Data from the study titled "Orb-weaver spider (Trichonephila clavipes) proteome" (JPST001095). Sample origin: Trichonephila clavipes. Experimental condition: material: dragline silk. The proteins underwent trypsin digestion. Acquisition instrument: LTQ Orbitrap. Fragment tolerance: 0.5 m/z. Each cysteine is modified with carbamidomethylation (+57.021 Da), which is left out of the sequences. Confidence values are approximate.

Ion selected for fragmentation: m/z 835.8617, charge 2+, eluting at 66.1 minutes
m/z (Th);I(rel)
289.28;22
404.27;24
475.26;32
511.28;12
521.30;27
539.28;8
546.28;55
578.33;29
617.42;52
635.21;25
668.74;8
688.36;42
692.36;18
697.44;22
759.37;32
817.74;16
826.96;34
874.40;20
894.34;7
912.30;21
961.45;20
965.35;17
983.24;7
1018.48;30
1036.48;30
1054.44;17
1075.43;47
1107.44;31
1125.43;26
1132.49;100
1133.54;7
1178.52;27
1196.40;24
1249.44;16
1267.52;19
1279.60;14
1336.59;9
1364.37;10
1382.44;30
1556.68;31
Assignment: GGYGGFGGGSDAAAAADGGR
How sure: high, 99%
Modified residues: none | Chemical formula: C68H99N23O27 | Monoisotopic mass: 1669.7081 Da | Error: +0.5 ppm | Intensity explained: 97% | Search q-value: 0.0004 | Source protein: Major ampullate spidroin 3C variant 1 (MaSp3C1, A0A8X7BMM6) | Position in protein: 1505-1524 | Species: Trichonephila clavipes
Ions assigned: y3 (289.28), y4 (404.27), y5 (475.26), a6 (511.28), b6-H2O (521.30), b6 (539.28), y6 (546.28), b7-H2O (578.33), y7 (617.42), b8-H2O (635.21), y16^2 (668.74), y8 (688.36), b9-H2O (692.36), y17^2 (697.44), y9 (759.37), p-H2O^2 (826.96), y10 (874.40), b11-H2O (894.34), b11 (912.30), y11 (961.45), b12-H2O (965.35), b12 (983.24), y12 (1018.48), b13-H2O (1036.48), b13 (1054.44), y13 (1075.43), b14-H2O (1107.44), b14 (1125.43), y14 (1132.49), y14 13C (1133.54), b15-H2O (1178.52), b15 (1196.40), b16-H2O (1249.44), b16 (1267.52), y15 (1279.60), y16 (1336.59), b17 (1382.44), y18 (1556.68)